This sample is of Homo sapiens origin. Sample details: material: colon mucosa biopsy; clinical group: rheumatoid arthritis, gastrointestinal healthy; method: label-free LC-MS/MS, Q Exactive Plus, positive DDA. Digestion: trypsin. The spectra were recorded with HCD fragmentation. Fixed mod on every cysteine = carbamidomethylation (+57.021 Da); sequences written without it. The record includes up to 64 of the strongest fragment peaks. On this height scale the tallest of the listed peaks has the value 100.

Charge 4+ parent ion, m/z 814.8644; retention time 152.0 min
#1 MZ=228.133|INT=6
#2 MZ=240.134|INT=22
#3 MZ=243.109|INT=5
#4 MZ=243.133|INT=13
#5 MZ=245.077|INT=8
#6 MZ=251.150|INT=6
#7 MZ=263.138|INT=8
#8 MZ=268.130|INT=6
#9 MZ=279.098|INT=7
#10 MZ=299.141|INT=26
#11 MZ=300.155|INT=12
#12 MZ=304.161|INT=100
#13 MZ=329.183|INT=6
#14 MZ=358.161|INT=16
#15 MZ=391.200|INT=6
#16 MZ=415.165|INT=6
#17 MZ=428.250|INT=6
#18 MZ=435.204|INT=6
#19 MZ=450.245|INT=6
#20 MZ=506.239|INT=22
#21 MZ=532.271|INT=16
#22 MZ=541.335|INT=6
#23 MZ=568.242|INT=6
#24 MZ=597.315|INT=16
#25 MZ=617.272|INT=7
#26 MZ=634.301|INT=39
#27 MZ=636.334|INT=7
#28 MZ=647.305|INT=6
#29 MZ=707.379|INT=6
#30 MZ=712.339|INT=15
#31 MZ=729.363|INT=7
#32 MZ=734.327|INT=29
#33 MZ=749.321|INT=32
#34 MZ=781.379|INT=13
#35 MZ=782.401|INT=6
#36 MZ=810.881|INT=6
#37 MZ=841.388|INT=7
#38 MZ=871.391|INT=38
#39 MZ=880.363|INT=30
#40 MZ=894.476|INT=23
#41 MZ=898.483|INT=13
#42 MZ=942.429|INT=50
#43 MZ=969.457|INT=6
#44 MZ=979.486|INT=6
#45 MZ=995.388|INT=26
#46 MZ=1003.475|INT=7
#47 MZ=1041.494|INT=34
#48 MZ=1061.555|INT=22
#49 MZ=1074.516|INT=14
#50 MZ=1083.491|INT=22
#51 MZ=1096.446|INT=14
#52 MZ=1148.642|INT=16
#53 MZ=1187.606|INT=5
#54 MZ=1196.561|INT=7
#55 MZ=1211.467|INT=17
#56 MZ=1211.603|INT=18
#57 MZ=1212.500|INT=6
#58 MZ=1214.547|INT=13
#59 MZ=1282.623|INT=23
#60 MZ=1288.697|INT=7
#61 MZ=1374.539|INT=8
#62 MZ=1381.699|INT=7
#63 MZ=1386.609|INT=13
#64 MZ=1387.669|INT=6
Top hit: GTKEDLHLPSTNYYVYYDTDMDQAMER isolated at M+1, 75%; alternatively GTKEDLHLPSTN[Deamidated]YYVYYDTDMDQAMER, 15%
Protein: All-trans-retinol 13,14-reductase (RETSAT, Q6NUM9)
Position in protein: 396-422
Species: Homo sapiens
Measured neutral mass: 3255.428 Da (M+1 peak)
Peak labels, assuming the first:
304.16 → y2
358.16 → int EDL
391.20 → b7 2+
435.20 → y3
506.24 → y4
617.27 → y5-NH3
634.30 → y5
749.32 → y6
781.38 → b7
880.36 → y7
894.48 → b8
995.39 → y8
1096.45 → y9
1211.47 → y10
1374.54 → y11